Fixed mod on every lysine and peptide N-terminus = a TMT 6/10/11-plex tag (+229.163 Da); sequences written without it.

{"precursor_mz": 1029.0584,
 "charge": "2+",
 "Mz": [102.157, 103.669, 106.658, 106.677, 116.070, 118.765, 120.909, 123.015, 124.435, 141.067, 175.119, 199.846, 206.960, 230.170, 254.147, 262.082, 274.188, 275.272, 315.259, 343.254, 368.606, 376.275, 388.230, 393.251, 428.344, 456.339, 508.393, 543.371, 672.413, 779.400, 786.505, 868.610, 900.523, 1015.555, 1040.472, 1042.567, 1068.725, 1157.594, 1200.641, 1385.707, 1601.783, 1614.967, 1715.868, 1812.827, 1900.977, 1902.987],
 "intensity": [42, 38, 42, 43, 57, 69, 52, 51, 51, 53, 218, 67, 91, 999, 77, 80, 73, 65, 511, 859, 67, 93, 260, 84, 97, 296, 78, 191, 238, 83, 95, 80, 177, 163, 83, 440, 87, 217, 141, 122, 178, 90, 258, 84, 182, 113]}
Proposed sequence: LISELDDANLQVENVR
Chance of being right: 0.99
Lower-ranked matches: nothing close
Formula: C85[13C]4H150N23[15N]O31; Order taken from the database: L5-D6, A8-N9, L10-E13
Peak labels: 230.170 = whole tag; 343.254 = b1; 315.259 = a1; 1042.567 = y9; 456.339 = b2; 388.230 = y3; 672.413 = b4; 175.119 = y1; 1157.594 = y10; 543.371 = b3; 1601.783 = y14; 900.523 = b6; 1015.555 = b7; 1200.641 = b9; 1385.707 = y12; 428.344 = a2; 274.188 = y2

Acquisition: The sample analysed here came from Canis lupus familiaris. Recorded for this sample: strain: MDCK-II. The sample was digested using trypsin. The mass spectrometer was Orbitrap Fusion Lumos.